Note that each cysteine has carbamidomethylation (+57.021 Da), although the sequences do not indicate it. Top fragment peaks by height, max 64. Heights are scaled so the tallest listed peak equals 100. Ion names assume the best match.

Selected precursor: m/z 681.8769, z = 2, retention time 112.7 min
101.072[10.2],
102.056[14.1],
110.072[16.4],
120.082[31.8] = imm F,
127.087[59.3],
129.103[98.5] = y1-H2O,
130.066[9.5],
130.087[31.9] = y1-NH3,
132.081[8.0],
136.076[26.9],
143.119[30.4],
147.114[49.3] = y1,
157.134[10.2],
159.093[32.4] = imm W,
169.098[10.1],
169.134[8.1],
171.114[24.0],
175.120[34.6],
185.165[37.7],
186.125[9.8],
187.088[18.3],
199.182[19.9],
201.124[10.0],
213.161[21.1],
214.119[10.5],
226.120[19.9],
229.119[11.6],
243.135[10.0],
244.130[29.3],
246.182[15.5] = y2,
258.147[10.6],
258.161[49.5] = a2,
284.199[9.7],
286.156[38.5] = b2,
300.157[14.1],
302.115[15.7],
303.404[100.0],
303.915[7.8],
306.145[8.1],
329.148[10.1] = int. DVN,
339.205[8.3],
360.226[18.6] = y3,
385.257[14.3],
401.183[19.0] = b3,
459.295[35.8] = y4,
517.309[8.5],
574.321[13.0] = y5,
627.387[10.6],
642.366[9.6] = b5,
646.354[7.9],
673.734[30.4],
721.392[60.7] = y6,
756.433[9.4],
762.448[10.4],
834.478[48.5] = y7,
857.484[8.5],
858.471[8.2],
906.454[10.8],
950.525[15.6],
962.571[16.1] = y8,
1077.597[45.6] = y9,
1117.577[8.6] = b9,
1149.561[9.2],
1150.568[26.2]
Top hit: VWDKIFDVNVK
Match probability: 99%
Modifications: none | Chemical formula: C65H99N15O17 | Mass error: +3.6 ppm | Matched intensity: 44% | Cleavages seen: 9 of 10 | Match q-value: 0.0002 | Protein match: Dehydrogenase/reductase 4 (Dhrs4, Q9VRJ4) | Order taken from the database: V1-W2

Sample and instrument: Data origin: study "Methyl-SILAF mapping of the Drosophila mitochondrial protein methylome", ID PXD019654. Sample origin: Drosophila melanogaster. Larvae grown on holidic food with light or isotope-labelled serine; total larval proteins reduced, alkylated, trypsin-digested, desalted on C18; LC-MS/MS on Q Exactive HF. Cleavage enzyme: trypsin. The technique used to fragment the peptides was HCD.